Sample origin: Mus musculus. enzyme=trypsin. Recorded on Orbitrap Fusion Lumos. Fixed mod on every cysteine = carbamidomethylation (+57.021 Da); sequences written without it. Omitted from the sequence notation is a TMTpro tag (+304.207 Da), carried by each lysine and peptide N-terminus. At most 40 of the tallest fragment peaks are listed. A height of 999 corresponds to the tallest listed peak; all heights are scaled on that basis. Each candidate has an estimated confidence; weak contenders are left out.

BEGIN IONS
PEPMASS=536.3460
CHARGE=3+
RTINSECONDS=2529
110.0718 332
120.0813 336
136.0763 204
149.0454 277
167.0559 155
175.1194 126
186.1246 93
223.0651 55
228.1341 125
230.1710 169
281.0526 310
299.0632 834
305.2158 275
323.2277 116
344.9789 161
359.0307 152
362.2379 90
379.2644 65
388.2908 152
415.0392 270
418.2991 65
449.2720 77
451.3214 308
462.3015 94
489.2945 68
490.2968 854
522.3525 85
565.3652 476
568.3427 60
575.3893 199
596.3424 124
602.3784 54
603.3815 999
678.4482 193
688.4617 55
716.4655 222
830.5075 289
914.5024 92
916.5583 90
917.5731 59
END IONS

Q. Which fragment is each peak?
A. 451.3214 [y1+ +K], 565.3652 [y2+ +N], 678.4482 [y3+ +L], 362.2379 [b1+ +G], 490.2968 [b2+ +Q], 603.3815 [b3+ +I], 716.4655 [b4+ +I], 830.5075 [b5+ +N], 462.3015 [a2+], 575.3893 [a3+], 228.1341 [internal IN], 305.2158 [whole tag]

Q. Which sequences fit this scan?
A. GQIINVLNK
Chance of being right: 0.99